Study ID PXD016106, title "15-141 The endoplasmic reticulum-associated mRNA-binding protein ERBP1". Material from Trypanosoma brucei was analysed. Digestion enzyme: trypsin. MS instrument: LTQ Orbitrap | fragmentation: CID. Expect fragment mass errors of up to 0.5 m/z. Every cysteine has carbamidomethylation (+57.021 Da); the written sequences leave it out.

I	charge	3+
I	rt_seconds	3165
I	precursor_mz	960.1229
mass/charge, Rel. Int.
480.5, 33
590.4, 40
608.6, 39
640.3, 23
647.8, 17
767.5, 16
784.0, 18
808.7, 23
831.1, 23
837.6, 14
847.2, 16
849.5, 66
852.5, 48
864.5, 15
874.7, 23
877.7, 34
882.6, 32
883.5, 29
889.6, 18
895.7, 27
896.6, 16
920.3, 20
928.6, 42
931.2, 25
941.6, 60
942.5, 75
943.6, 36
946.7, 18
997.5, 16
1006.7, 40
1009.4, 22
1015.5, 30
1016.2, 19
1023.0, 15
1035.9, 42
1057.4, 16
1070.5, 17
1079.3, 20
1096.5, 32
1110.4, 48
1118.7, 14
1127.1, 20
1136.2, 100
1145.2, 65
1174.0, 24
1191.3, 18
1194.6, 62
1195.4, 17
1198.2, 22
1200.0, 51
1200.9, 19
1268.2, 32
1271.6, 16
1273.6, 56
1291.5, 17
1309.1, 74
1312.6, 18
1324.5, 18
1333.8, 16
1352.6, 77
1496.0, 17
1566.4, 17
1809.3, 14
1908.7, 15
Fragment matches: y4 (480.5) | b5 (590.4) | y5 (608.6) | b14 2+ (784.0) | y7 (808.7) | y15 2+ (831.1) | b7 (849.5) | y16 2+ (874.7) | y8 (895.7) | y8 isotope (896.6) | y9 (1009.4) | y19 2+ (1015.5) | b19 2+ (1035.9) | b20-H2O 2+ (1070.5) | y10 (1096.5) | b21-H2O 2+ (1127.1) | b21 2+ (1136.2) | y21 2+ (1145.2) | b22-H2O 2+ (1191.3) | y22 2+ (1194.6) | b22 2+ (1200.0) | y23 2+ (1268.2) | b23 2+ (1273.6) | b24 2+ (1309.1) | y12 (1312.6) | y24 2+ (1333.8) | b25 2+ (1352.6) | b13 (1496.0)
Leading candidate: VLMFVCVNPASYNASESNSSLQFASR
Confidence: near certain, 99%
Lower-ranked matches: none found
PTMs: only the fixed ones | Formula: C124H192N34O41S2 | Calculated monoisotopic mass: 2877.3426 Da | Precursor error: +1.5 ppm | Share of listed intensity explained: 54% | Cleavages seen: 18 of 25 | From protein: Kinesin-like protein (Tb10.61.1750, Q388B7) | Residues: 782-807 | Measured neutral mass: 2877.347 Da | Order not shown by the fragments: V1-L2, C6-V7, N8-A10, Y12-N13, S15-E16, S20-L21